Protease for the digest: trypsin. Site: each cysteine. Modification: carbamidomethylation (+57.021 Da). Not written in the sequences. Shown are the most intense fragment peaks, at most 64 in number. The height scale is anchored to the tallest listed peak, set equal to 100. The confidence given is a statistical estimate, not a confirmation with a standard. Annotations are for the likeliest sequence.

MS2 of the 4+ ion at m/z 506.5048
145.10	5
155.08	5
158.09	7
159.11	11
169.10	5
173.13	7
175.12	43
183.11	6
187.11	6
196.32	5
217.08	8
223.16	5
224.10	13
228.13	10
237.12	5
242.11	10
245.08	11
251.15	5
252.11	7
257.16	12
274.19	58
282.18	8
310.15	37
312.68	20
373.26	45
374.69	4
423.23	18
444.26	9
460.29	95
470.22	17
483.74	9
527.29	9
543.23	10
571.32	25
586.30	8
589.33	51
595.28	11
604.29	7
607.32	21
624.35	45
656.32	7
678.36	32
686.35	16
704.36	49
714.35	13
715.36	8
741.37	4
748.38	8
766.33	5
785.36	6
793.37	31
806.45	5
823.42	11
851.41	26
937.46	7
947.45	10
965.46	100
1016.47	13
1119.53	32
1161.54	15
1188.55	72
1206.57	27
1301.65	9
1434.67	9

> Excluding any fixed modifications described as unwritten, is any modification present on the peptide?
The answer is no.

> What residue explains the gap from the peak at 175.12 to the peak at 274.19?
Gap 99.07: valine (V), residue mass 99.07.

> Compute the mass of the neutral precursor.
Computed: 2021.990 Da. Method: (m/z − 1.00728) × 4.

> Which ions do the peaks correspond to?
175.12 = y1+ +R | 274.19 = y2+ +V | 373.26 = y3+ +V | 460.29 = y4+ +S | 589.33 = y5+ +E | 704.36 = y6+ +D | 310.15 = b3+ +TAH | 423.23 = b4+ +I | 586.30 = b5+ +Y | 851.41 = b7+ +QH | 965.46 = b8+ +N | 1119.53 = b10+ +PG | 1206.57 = b11+ +S | 1434.67 = b13+ +ID | 158.09 = y1-NH3+ | 257.16 = y2-NH3+ | 571.32 = y5-H2O+ | 686.35 = y6-H2O+ | 155.08 = b2-H2O+ | 947.45 = b8-H2O+ | 1188.55 = b11-H2O+ | 1301.65 = b12-H2O+ | 145.10 = a2+ | 823.42 = a7+ | 937.46 = a8+ | 159.11 = int(SV-CO) | 169.10 = int(SV-H2O) | 187.11 = int(SV) | 217.08 = int(ES) | 223.16 = int(HI-CO) | 224.10 = int(PGS-H2O) | 242.11 = int(PGS) | 245.08 = int(DE) | 251.15 = int(HI) | 252.11 = int(HN) | 470.22 = int(PGSID) | 543.23 = int(YQHN)

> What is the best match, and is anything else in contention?
TAHIYQHNPGSIDESVVR
How sure: firm, 99%

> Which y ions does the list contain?
y1, y2, y3, y4, y5 and y6.